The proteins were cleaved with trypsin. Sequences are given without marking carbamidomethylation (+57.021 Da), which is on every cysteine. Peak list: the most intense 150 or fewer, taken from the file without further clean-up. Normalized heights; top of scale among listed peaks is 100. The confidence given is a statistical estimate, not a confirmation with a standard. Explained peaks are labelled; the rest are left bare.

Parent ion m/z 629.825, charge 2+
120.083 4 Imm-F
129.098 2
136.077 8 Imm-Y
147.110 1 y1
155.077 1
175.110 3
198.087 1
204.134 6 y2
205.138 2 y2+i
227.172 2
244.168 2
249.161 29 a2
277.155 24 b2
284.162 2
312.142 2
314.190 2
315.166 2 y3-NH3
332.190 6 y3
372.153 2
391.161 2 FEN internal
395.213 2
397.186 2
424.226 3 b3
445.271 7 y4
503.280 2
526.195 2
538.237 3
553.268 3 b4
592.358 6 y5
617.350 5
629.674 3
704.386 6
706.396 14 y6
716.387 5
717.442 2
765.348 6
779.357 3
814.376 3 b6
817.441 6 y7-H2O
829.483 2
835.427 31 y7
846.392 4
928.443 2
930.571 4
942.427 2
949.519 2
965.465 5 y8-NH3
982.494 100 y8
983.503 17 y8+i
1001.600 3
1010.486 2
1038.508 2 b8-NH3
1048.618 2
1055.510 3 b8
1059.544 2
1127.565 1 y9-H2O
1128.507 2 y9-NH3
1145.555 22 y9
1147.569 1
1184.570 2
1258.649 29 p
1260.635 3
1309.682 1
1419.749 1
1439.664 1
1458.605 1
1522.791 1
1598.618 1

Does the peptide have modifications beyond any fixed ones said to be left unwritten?
Modifications to report: none.

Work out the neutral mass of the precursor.
Subtract 1.00728 from the m/z and multiply the result by 2: 1257.635 Da.

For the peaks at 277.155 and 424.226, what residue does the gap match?
Delta = 147.071; match: phenylalanine (F) (residue mass 147.068).

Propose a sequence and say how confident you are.
  IYFENFLQGK - 99%

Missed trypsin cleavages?
Missed cleavages: none.

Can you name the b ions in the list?
b2, b3, b4, b6 and b8.

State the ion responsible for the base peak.
m/z 982.494, ion y8, the last 8 residues (FENFLQGK), charge 1+.

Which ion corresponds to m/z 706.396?
The signal at m/z 706.396 is annotated y6: the last 6 residues (NFLQGK), charge 1+.